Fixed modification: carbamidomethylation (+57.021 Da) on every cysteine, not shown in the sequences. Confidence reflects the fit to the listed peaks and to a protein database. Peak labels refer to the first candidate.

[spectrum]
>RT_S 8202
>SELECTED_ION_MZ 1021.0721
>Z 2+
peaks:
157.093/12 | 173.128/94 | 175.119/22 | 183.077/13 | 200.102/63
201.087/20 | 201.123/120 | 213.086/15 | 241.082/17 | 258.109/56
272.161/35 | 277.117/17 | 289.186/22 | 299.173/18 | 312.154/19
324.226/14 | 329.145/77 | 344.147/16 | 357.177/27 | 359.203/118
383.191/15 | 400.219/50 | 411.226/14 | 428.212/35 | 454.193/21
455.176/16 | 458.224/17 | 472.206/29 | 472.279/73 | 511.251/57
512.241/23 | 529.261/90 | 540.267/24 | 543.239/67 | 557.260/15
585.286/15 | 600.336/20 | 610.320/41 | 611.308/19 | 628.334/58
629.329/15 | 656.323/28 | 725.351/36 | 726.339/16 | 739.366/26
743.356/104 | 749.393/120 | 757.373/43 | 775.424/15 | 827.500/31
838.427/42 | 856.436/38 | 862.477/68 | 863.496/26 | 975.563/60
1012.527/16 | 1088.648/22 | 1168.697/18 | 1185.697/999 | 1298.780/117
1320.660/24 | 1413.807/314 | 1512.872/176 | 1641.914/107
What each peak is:
* 175.119 = y1
* 359.203 = y3
* 749.393 = y6
* 862.477 = y7
* 975.563 = y8
* 1088.648 = y9
* 1185.697 = y10
* 1298.780 = y11
* 1413.807 = y12
* 1512.872 = y13
* 1641.914 = y14
* 201.123 = b2
* 272.161 = b3
* 400.219 = b4
* 529.261 = b5
* 628.334 = b6
* 743.356 = b7
* 856.436 = b8
* 383.191 = b4-NH3
* 511.251 = b5-H2O
* 610.320 = b6-H2O
* 611.308 = b6-NH3
* 725.351 = b7-H2O
* 838.427 = b8-H2O
* 173.128 = a2
* 600.336 = a6
* 200.102 = int AQ
* 258.109 = int QE
* 299.173 = int VAQ
* 324.226 = int IPI
* 329.145 = int AQE
* 344.147 = int EVD
* 357.177 = int QEV
* 428.212 = int VAQE
* 472.206 = int QEVD
Putative IDs:
* TVAQEVDIPIIIYNIPSR 99%
PTMs: none; Chemical formula: C93H153N23O28; Precursor error: +2.0 ppm; Explained intensity: 83%; Bonds covered: 13 of 17; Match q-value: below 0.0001; Protein match: 4-hydroxy-tetrahydrodipicolinate synthase (dapA, O67216); Position in protein: 120-137; Taxon: Aquifex aeolicus

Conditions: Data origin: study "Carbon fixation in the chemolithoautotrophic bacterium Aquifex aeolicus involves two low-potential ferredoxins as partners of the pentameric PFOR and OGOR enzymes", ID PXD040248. The sample was taken from Aquifex aeolicus. Experimental condition: strain: VF5; material: cells; medium: SME mineral medium with H2/CO2 and thiosulfate; time: late exponential phase; extract: soluble fraction. Proteins were proteolysed with trypsin. Fragmentation: HCD; instrument: Q Exactive.